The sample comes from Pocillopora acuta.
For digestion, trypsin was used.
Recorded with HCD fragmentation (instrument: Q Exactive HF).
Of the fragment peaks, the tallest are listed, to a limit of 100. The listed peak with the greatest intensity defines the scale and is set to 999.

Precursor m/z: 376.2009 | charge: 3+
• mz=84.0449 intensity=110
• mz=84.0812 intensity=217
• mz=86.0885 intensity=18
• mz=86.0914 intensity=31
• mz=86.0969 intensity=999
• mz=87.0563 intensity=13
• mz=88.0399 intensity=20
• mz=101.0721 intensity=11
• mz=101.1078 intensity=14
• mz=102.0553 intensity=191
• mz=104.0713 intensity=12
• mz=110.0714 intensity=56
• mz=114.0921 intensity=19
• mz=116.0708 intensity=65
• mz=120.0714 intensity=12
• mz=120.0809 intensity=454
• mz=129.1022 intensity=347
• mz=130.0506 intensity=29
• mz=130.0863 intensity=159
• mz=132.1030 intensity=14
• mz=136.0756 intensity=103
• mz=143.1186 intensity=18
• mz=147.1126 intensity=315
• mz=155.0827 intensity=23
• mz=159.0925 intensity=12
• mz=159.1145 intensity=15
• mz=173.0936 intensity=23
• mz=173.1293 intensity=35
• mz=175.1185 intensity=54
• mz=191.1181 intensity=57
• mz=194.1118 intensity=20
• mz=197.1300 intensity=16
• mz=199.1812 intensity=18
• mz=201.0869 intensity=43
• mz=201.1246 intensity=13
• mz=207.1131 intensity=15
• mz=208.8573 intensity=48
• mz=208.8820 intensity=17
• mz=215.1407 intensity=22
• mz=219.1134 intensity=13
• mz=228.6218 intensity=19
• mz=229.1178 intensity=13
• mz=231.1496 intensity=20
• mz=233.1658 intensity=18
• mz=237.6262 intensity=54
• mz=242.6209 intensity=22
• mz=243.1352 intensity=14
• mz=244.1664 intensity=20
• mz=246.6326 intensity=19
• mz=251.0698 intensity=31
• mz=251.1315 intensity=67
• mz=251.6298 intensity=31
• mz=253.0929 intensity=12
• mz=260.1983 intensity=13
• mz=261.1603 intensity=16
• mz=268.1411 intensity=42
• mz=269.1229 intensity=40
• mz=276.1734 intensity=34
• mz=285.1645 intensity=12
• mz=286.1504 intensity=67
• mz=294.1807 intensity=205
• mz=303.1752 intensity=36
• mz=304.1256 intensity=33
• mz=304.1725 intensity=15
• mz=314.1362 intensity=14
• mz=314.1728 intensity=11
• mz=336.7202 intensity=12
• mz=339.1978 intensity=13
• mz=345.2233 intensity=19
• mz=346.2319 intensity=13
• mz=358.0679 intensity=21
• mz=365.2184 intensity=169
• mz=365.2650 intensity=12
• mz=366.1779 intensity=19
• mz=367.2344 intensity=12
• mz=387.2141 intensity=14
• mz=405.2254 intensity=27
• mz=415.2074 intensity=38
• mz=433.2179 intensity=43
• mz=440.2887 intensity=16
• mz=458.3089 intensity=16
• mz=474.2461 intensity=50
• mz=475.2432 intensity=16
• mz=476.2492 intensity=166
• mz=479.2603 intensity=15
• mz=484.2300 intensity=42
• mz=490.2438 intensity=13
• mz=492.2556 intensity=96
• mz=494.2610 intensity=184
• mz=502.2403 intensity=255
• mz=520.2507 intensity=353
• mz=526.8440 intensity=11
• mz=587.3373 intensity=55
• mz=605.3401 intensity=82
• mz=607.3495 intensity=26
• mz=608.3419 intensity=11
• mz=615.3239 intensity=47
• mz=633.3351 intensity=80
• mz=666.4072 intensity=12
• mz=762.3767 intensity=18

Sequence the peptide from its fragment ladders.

For the precursor at m/z 376.2009 in charge state 3+, the neutral mass is 1125.581 Da.

y series read C-terminus first; origin at water plus a proton (19.018):
y1 147.1126: +128.0948 = K
y2 294.1807: +147.0681 = F
y3 365.2184: +71.0377 = A
y4 494.2610: +129.0426 = E
y5 607.3495: +113.0885 = L/I
Last y ion to MH+: 519.24 = an unassigned stretch

The b-ion series, read from the N-terminus, with a start of 1.007 (one proton):
b2 286.1504: +285.1431 = a gap, perhaps E + R, or V + W
b3 433.2179: +147.0675 = F
b4 520.2507: +87.0328 = S
b5 633.3351: +113.0844 = L/I
b6 762.3767: +129.0416 = E
The whole peptide (MH+ - H2O) lies 346.20 above the last b ion, matching an unassigned stretch

Combined: <285.1431>FSLEAFK. These steps give only the mass of each gap. Leu and Ile weigh the same, so both are written L.

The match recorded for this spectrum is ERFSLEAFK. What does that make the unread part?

The gap of 285.1431 is ER, calculated 285.144.
Calculated mass 1125.582 Da; observed 1125.581 Da.

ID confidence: secure
Marked peaks: imm. E-H2O at 84.04; imm. K-NH3 at 84.08; imm. L/I at 86.10; imm. K at 101.11; a1+ at 102.06; imm. F at 120.08; y1-H2O+ at 129.10; y1-NH3+ at 130.09; y1+ at 147.11; internal EA-CO at 173.09; internal SL-CO at 173.13; internal AF-CO at 191.12; internal EA at 201.09; internal SL at 201.12; internal LE-CO at 215.14; internal AF at 219.11; internal LE at 243.14; b2-H2O+ at 268.14; b2-NH3+ at 269.12; b2+ at 286.15; y2+ at 294.18; y5++ at 304.17; internal LEA at 314.17; y3+ at 365.22; a3+ at 405.23; b3-H2O+ at 415.21; b3+ at 433.22; y4-H2O+ at 476.25; a4+ at 492.26; y4+ at 494.26; b4-H2O+ at 502.24; b4+ at 520.25; a5+ at 605.34; y5+ at 607.35; b5-H2O+ at 615.32; b5+ at 633.34; b6+ at 762.38